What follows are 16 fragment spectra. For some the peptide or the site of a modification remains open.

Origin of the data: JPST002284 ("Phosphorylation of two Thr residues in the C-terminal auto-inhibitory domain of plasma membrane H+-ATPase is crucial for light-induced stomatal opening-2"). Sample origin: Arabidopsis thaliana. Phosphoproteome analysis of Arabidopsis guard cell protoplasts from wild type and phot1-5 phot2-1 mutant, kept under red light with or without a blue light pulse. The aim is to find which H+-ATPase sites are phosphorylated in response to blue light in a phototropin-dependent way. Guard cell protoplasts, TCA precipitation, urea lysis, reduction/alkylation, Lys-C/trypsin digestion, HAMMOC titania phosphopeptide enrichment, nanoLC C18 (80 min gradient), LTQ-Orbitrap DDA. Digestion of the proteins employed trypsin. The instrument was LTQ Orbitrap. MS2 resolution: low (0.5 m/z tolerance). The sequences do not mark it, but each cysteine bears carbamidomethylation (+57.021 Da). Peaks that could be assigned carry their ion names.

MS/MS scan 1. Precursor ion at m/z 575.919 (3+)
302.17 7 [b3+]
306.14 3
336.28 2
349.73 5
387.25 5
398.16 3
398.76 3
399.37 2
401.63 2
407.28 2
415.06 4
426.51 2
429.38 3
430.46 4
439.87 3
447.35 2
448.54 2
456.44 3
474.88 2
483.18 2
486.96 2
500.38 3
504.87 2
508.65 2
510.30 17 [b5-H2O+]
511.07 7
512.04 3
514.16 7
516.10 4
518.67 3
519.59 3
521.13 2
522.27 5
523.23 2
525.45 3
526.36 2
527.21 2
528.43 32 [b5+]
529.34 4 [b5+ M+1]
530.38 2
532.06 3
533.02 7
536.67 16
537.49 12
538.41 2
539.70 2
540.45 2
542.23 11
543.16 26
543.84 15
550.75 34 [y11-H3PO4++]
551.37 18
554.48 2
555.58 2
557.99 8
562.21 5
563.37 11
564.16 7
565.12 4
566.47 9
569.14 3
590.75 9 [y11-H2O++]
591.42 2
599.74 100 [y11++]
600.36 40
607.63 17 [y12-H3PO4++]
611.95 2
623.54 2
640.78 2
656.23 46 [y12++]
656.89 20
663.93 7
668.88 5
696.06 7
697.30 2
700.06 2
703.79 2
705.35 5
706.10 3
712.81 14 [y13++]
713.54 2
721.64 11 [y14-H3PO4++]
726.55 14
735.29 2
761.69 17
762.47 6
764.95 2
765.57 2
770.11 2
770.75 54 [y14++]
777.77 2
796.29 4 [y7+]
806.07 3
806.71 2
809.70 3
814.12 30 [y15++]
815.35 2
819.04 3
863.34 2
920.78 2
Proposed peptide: VSDLLGDDDS(ph)PSRGGR
Posterior probability: 85%
Competing matches: VSDLLGDDDSPS(ph)RGGR, 15%
These differ only in where the modification sits.
Modified residues: phosphorylation on S10; Chemical formula: C65H109N22O31P

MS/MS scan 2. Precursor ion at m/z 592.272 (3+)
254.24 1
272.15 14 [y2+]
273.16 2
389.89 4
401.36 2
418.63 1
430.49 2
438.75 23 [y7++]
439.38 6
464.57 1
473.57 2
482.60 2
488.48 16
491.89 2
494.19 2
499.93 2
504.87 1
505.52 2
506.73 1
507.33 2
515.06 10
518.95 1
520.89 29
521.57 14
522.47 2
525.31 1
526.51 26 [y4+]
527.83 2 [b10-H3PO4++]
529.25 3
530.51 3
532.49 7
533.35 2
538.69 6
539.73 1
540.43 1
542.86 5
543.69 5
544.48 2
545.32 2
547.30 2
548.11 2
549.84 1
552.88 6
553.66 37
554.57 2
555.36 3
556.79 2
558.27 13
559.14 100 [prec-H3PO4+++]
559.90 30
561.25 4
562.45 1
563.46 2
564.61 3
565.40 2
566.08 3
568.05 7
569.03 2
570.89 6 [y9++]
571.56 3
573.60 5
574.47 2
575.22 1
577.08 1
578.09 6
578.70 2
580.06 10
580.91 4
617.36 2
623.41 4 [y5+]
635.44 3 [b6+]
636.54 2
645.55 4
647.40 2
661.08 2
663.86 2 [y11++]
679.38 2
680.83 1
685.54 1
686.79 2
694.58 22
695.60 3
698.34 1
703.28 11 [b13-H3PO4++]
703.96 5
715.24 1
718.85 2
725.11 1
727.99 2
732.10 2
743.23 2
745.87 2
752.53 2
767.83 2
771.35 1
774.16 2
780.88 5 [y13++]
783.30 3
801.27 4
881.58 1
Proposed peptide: ITPHSVPS(ph)PRPSS(ph)PR
Posterior probability: 95%
Competing matches: none
Modified residues: phosphorylation on S8 and phosphorylation on S13; Chemical formula: C70H117N23O27P2

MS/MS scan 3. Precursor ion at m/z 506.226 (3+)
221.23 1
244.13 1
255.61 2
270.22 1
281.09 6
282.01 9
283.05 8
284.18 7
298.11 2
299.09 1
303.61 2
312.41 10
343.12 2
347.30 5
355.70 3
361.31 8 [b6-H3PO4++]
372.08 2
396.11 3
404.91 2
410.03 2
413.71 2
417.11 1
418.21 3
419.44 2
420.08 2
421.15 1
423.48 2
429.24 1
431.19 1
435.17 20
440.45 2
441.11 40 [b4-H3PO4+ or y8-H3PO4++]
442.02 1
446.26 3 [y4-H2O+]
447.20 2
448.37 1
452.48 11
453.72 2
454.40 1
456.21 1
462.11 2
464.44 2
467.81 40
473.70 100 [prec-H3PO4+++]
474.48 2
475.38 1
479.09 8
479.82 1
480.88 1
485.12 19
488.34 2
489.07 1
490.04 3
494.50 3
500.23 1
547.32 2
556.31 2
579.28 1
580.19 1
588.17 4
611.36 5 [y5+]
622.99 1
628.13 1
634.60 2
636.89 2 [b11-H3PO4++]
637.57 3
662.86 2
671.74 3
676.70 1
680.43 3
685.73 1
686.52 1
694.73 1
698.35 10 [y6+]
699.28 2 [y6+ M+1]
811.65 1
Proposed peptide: SRKS(ph)S(ph)LSFM(ox)GIK
Posterior probability: 90%
Competing matches: S(ph)RKSS(ph)LSFM(ox)GIK, 5%
These differ only in where the modification sits.
Modified residues: phosphorylation on S4, phosphorylation on S5 and oxidation on M9; Chemical formula: C58H103N17O24P2S

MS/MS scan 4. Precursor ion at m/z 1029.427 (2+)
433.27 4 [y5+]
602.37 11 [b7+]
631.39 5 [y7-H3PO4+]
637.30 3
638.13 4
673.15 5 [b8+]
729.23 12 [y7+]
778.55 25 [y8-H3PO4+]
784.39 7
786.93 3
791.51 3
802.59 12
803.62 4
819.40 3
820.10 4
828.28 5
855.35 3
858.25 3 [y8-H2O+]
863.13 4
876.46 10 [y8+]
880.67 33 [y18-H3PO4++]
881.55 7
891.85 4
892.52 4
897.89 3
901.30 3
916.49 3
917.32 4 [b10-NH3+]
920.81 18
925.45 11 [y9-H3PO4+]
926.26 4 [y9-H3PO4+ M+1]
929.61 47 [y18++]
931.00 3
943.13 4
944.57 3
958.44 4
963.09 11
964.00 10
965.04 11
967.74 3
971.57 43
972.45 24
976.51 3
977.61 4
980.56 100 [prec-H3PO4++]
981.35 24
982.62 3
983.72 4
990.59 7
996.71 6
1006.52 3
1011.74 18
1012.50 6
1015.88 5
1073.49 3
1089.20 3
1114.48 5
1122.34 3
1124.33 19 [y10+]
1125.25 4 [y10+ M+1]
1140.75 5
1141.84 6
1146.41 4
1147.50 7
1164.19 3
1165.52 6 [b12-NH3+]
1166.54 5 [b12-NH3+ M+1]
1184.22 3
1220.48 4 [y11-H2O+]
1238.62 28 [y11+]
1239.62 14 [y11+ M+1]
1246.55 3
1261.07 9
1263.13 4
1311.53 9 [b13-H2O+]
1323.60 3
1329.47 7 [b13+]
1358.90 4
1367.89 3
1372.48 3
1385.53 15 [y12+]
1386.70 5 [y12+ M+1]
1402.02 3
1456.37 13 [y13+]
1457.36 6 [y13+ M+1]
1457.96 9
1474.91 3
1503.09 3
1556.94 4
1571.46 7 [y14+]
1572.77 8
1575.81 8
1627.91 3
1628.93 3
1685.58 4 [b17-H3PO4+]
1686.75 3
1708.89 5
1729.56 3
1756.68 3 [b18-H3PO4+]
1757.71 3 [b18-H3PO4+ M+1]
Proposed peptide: TVGGGDDAFNTFFS(ph)ETGAGK
Posterior probability: 80%
Competing matches: TVGGGDDAFNTFFSET(ph)GAGK, 15%
These differ only in where the modification sits.

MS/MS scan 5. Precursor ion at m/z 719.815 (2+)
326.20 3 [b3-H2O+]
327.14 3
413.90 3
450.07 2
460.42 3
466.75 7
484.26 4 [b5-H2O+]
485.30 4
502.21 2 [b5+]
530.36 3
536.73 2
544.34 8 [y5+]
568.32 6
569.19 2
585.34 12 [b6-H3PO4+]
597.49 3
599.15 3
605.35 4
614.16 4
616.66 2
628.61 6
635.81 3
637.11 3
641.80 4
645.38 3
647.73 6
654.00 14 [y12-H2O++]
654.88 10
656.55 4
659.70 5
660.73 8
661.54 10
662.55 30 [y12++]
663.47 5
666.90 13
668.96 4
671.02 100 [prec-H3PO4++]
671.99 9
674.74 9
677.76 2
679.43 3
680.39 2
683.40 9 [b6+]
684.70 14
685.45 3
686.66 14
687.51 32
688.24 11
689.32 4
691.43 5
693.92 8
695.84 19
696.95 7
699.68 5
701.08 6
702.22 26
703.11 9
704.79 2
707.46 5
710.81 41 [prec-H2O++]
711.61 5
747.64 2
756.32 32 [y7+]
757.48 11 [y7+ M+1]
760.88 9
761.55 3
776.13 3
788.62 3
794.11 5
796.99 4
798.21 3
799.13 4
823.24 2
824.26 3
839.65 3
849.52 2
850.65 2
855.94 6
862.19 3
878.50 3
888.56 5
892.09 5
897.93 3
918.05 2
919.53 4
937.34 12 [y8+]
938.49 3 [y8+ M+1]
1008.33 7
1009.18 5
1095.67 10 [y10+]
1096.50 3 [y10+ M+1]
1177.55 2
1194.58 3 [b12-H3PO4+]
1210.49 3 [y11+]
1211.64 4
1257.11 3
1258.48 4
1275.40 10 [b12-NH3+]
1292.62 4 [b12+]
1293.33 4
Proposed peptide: NNDSAT(ph)PDGQIVK
Posterior probability: 99%
Competing matches: none
Modified residues: phosphorylation on T6; Chemical formula: C55H92N17O26P

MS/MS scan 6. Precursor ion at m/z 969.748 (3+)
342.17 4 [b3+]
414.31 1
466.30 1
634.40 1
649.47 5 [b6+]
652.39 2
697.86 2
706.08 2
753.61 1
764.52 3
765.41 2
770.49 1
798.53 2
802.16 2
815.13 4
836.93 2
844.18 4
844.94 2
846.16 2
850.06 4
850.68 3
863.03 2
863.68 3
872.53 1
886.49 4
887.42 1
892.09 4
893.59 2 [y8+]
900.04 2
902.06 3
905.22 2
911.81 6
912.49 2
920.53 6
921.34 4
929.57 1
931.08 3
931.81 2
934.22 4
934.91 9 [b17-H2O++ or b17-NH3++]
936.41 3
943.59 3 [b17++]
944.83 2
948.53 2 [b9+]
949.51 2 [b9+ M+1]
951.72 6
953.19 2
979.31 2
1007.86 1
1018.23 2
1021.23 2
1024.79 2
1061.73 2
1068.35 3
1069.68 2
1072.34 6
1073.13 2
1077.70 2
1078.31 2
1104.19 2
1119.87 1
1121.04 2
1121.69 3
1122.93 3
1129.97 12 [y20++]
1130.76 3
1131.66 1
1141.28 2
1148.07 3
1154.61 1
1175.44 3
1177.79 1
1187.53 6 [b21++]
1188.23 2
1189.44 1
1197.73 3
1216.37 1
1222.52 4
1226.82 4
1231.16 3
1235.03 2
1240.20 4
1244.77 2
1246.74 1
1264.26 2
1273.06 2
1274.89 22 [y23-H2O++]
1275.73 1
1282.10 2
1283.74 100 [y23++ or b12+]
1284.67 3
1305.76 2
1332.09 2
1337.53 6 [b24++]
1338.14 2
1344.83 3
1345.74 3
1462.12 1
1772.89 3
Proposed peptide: DLLPPLPTTAS(ph)PKDDDEEETENGEQS
Posterior probability: 95%
Competing matches: none
Modified residues: phosphorylation on S11; Chemical formula: C117H184N29O55P

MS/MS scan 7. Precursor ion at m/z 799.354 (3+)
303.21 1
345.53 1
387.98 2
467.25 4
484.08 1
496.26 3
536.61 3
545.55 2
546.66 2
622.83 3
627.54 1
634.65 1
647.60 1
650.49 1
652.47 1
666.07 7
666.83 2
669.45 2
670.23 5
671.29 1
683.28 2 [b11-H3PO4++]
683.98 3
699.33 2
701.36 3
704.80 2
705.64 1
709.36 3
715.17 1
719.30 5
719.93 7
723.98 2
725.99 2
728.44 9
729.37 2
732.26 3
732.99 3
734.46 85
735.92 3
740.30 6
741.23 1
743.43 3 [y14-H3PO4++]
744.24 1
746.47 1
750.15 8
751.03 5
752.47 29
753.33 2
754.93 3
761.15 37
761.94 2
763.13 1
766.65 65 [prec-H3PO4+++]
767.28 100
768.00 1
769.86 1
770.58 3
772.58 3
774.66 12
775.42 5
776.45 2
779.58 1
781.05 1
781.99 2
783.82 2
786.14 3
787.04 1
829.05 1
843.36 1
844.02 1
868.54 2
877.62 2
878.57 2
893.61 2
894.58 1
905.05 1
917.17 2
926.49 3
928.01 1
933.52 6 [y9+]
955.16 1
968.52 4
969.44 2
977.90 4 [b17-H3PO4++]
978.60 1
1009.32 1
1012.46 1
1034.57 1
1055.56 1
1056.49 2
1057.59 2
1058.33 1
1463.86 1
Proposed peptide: (ac)-MELES(ph)TS(ph)NGRRPPPPAEIGR
Posterior probability: 50%
Competing matches: (ac)-MELES(ph)T(ph)SNGRRPPPPAEIGR, 30%; (ac)-MELEST(ph)S(ph)NGRRPPPPAEIGR, 15%
These differ only in where the modification sits.

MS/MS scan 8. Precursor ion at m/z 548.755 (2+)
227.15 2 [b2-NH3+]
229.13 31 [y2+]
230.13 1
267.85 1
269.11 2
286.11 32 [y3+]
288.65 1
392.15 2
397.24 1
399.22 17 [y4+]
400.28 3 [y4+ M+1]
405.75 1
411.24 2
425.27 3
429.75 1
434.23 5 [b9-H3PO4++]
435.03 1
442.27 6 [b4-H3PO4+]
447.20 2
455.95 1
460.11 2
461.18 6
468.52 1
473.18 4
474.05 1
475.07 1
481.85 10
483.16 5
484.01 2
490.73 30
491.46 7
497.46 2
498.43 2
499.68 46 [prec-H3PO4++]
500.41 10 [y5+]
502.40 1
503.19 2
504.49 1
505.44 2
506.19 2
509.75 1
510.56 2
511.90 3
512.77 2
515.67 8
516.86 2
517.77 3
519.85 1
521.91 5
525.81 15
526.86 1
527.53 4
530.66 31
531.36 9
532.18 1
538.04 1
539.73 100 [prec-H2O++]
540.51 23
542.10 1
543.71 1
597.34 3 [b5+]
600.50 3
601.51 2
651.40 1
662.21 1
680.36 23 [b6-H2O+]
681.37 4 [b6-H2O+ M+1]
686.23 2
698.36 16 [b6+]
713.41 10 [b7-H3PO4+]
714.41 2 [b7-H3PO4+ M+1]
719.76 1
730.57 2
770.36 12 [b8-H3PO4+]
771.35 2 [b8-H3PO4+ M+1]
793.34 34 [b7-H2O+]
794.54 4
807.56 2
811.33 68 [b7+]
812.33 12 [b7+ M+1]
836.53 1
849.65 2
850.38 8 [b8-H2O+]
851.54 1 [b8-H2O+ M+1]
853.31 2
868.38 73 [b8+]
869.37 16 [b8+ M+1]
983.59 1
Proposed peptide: SRS(ph)EGTLGPI
Posterior probability: 95%
Competing matches: none
Modified residues: phosphorylation on S3; Chemical formula: C42H74N13O19P

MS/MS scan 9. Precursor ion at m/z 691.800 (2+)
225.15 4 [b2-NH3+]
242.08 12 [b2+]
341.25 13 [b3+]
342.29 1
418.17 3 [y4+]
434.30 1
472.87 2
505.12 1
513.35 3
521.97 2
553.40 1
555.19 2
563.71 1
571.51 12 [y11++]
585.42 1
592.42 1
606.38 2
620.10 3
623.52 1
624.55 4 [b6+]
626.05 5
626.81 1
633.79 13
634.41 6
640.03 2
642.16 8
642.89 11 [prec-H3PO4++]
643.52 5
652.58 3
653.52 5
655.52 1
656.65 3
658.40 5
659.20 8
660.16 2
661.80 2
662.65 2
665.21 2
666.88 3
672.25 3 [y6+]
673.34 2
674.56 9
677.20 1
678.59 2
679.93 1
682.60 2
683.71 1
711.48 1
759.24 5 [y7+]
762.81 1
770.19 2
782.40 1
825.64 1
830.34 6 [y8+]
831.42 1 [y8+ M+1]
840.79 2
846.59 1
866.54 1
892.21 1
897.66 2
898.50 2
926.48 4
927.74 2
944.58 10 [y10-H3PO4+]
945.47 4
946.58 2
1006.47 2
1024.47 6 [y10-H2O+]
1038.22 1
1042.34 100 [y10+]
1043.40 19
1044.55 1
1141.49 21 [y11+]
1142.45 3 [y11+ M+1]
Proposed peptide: LQVPDASS(ph)SGGER
Posterior probability: 60%
Competing matches: LQVPDASSS(ph)GGER, 30%; LQVPDAS(ph)SSGGER, 10%
These differ only in where the modification sits.

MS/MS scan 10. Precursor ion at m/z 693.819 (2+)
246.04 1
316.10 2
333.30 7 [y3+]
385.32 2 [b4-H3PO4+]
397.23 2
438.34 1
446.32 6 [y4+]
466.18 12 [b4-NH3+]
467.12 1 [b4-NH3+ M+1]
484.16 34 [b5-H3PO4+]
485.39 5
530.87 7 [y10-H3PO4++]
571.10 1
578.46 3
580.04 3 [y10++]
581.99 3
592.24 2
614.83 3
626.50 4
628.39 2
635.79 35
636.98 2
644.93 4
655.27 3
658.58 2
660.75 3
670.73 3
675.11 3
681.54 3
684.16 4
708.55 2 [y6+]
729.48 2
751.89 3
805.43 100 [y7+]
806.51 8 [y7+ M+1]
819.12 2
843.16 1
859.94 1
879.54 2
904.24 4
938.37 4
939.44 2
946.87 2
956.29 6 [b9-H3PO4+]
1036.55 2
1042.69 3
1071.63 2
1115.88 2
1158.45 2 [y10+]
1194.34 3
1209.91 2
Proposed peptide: DLSS(ph)VPDFLSAR
Posterior probability: 90%
Competing matches: DLS(ph)SVPDFLSAR, 10%
These differ only in where the modification sits.
Modified residues: phosphorylation on S4; Chemical formula: C57H92N15O23P

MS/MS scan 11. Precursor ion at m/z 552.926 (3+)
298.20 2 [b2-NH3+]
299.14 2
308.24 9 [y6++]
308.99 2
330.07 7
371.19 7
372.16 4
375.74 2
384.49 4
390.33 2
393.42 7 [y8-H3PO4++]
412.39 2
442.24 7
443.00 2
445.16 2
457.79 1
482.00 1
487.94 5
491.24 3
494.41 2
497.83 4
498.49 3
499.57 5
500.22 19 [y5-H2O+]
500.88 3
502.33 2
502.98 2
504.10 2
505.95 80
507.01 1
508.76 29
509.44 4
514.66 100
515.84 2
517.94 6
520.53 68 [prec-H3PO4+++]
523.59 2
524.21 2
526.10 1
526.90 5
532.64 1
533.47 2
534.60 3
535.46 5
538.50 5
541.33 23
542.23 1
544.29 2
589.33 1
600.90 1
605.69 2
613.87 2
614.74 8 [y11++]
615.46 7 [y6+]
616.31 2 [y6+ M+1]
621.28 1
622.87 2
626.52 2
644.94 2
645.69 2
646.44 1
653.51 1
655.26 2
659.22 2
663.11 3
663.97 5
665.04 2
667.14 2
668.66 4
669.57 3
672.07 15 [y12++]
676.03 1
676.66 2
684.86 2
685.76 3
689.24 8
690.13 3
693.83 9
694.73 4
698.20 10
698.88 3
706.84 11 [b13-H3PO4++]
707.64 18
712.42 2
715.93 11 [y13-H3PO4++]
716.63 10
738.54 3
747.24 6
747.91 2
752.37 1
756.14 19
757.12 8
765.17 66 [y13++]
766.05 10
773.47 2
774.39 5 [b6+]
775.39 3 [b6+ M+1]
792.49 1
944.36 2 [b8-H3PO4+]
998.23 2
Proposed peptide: KWNSEETS(ph)PKATAK
Posterior probability: 80%
Competing matches: KWNSEET(ph)SPKATAK, 15%
These differ only in where the modification sits.

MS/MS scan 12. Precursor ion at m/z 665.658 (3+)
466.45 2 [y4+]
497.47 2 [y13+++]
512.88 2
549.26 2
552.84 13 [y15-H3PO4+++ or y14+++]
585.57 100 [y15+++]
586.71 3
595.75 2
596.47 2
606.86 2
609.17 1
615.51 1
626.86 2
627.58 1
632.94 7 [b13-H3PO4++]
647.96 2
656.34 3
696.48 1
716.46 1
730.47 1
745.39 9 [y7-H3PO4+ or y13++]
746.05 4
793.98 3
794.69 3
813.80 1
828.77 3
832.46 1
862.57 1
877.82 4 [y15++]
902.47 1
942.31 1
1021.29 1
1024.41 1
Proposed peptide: AGLPS(ph)PPPAQRLPS(ph)PPPR
Posterior probability: 99%
Competing matches: none
Modified residues: phosphorylation on S5 and phosphorylation on S14; Chemical formula: C83H137N25O28P2

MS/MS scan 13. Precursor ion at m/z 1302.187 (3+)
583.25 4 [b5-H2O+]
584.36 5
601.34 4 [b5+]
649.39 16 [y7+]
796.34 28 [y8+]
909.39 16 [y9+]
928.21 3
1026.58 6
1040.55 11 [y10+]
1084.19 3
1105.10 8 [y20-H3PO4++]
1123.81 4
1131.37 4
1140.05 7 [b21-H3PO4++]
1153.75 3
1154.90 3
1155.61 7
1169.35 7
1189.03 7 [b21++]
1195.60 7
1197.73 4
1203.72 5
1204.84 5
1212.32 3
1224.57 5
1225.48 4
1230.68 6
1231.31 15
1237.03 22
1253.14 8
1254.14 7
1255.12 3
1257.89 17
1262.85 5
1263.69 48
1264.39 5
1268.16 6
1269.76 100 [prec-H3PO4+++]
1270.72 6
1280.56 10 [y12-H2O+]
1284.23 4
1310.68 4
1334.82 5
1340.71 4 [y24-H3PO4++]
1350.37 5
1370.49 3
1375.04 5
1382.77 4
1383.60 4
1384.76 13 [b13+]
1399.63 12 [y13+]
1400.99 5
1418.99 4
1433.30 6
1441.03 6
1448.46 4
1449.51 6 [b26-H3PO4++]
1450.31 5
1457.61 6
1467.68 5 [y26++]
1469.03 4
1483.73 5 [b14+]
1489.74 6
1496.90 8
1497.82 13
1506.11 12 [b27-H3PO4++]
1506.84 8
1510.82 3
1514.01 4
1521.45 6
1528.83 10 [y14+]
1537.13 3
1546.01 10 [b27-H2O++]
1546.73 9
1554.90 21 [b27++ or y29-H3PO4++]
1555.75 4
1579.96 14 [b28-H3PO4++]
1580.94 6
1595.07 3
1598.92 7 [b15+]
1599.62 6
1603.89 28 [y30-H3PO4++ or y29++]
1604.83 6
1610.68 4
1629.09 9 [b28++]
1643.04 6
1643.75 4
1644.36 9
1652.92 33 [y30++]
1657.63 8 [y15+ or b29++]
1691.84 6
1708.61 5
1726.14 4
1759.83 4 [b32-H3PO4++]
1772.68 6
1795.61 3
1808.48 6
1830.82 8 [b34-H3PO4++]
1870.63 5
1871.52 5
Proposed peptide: EVDQEPSGEGVTRVDGS(ph)ES(ph)EEETEEMIFGSSEAAK
Posterior probability: 80%
Competing matches: EVDQEPSGEGVT(ph)RVDGSES(ph)EEETEEMIFGSSEAAK, 5%; none of these, 15%
These differ only in where the modification sits.

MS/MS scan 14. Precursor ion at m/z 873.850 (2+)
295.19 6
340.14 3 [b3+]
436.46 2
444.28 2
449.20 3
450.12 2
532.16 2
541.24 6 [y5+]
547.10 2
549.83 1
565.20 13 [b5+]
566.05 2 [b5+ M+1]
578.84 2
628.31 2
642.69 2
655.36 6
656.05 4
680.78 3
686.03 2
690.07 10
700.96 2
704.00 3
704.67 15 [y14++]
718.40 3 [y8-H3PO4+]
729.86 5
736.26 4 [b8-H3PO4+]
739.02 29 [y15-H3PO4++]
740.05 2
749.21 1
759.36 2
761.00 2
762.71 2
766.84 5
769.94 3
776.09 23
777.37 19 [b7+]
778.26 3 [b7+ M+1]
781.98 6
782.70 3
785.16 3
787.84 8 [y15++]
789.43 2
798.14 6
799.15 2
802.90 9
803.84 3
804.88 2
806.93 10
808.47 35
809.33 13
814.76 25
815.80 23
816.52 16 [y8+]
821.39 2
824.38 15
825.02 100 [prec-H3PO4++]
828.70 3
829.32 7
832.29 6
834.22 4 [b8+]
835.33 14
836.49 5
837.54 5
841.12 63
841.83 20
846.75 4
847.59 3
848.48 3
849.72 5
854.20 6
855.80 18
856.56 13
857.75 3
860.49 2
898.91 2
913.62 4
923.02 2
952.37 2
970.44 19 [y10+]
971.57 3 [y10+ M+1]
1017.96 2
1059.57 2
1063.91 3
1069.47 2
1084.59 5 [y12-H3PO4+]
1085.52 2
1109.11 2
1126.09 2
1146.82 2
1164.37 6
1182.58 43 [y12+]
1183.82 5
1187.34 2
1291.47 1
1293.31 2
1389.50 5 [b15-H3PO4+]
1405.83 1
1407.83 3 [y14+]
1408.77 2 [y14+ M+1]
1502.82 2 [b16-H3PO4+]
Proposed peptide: ATS(ph)PQPDGPSSTGGS(ph)LK
Posterior probability: 75%
Competing matches: ATS(ph)PQPDGPSS(ph)TGGSLK, 10%; ATS(ph)PQPDGPSST(ph)GGSLK, 5%
These differ only in where the modification sits.

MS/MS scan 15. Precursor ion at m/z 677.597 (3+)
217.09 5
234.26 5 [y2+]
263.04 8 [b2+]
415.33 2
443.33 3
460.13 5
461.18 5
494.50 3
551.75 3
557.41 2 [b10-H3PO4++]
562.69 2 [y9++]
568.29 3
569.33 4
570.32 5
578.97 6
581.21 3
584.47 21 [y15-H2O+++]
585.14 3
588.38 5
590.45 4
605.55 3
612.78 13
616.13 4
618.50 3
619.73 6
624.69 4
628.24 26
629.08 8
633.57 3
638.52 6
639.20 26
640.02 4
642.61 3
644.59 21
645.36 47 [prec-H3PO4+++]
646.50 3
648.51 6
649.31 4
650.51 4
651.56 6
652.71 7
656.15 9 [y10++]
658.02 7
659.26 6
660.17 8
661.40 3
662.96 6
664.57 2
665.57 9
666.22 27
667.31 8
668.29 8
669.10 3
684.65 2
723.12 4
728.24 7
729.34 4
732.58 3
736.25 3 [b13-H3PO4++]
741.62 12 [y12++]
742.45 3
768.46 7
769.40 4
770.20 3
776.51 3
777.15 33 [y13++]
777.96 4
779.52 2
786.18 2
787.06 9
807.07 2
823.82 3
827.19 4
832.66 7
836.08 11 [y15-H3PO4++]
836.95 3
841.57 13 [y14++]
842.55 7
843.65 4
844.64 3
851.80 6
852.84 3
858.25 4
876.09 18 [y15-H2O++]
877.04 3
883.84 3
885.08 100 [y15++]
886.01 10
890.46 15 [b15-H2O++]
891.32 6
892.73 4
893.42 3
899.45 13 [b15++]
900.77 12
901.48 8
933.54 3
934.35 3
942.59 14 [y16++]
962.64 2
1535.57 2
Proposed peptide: FDSEANGWHS(ph)DNELDSK
Posterior probability: 95%
Competing matches: none
Modified residues: phosphorylation on S10; Chemical formula: C82H116N23O36P

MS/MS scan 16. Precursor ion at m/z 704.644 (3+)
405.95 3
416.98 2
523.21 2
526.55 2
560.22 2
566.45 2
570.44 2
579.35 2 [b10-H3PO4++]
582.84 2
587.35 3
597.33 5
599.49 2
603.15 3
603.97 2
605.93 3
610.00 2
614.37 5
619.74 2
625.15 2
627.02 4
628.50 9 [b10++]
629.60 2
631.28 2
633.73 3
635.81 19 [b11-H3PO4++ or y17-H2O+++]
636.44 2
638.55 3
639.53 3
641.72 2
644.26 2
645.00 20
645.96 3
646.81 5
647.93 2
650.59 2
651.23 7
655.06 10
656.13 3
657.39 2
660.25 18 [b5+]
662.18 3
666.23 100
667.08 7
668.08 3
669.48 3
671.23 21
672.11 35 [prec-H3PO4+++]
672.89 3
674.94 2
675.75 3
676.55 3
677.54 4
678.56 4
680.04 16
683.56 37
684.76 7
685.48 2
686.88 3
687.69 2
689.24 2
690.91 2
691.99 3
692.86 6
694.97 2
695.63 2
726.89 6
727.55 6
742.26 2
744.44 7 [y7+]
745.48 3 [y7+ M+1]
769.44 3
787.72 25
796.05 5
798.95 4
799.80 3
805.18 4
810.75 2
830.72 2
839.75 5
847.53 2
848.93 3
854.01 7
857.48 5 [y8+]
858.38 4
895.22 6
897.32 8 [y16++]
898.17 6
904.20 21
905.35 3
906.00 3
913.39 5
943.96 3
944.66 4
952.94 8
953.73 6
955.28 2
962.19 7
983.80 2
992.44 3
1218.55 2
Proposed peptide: (ac)-M(ox)ESSS(ph)PHHSHIVEVNVGK
Posterior probability: 80%
Competing matches: (ac)-M(ox)ESS(ph)SPHHSHIVEVNVGK, 20%
These differ only in where the modification sits.
From protein: Metal tolerance protein 1 (MTP1, Q9ZT63); Protein's organism: Arabidopsis thaliana